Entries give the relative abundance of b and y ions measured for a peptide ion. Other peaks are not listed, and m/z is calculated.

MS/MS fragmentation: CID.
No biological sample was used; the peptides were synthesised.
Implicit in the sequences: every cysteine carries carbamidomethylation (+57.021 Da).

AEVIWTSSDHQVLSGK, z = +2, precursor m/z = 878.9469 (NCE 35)
291.166 12 y3
300.155 17 b3
404.250 18 y4
413.239 11 b4
442.235 1 y8²⁺
485.751 1 y9²⁺
503.319 13 y5
529.267 2 y10²⁺
579.791 4 y11²⁺
599.319 14 b5
631.377 9 y6
672.831 55 y12²⁺
677.325 2 b12²⁺
700.366 12 b6
729.373 43 y13²⁺
733.867 2 b13²⁺
768.436 31 y7
777.383 1 b14²⁺
778.907 22 y14²⁺
787.398 3 b7
805.894 3 b15²⁺
843.428 3 y15²⁺
883.463 2 y8
970.495 31 y9
989.457 5 b9
1057.527 70 y10
1126.516 11 b10
1158.575 100 y11
1254.575 17 b11
1344.654 77 y12
1353.643 33 b12
1457.738 8 y13
1466.727 31 b13
1553.759 10 b14
1556.807 1 y14
1610.781 3 b15

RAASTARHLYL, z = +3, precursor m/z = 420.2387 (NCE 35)
132.102 2 y1
150.095 1 b3²⁺
193.611 1 b4²⁺
228.146 1 b2
244.135 1 b5²⁺
273.158 1 y4²⁺
295.165 10 y2
299.183 1 b3
357.704 3 b7²⁺
386.215 1 b4
386.727 1 y6²⁺
408.249 3 y3
426.233 9 b8²⁺
437.251 1 y7²⁺
480.767 1 y8²⁺
482.775 100 b9²⁺
516.285 1 y9²⁺
545.308 1 y4
551.804 1 y10²⁺
558.299 1 b6
564.307 33 b10²⁺
701.409 1 y5
714.401 1 b7
772.446 1 y6
873.494 1 y7
960.526 1 y8
1031.563 1 y9

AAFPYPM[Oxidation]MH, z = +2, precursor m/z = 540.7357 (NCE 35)
156.077 3 y1
266.106 1 y4²⁺
287.117 1 y2
290.150 22 b3
347.638 1 y5²⁺
387.203 2 b4
396.164 41 y6²⁺
434.153 1 y3
469.699 100 y7²⁺
505.217 2 y8²⁺
531.205 34 y4
550.266 4 b5
647.319 1 b6
694.269 3 y5
791.321 96 y6
794.354 1 b7
925.395 7 b8
938.390 2 y7
1009.427 1 y8

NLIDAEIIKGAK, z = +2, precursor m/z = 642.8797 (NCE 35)
218.150 4 y2
228.134 17 b2
275.171 15 y3
315.221 5 y6²⁺
341.218 22 b3
403.266 11 y4
415.261 9 y8²⁺
456.245 38 b4
516.350 27 y5
527.282 12 b5
529.316 68 y10²⁺
534.308 5 b10²⁺
569.827 5 b11²⁺
585.858 19 y11²⁺
629.434 31 y6
656.325 16 b6
758.477 18 y7
769.409 43 b7
829.514 48 y8
882.493 16 b8
944.541 100 y9
1010.588 4 b9
1057.625 68 y10
1067.609 4 b10
1138.647 11 b11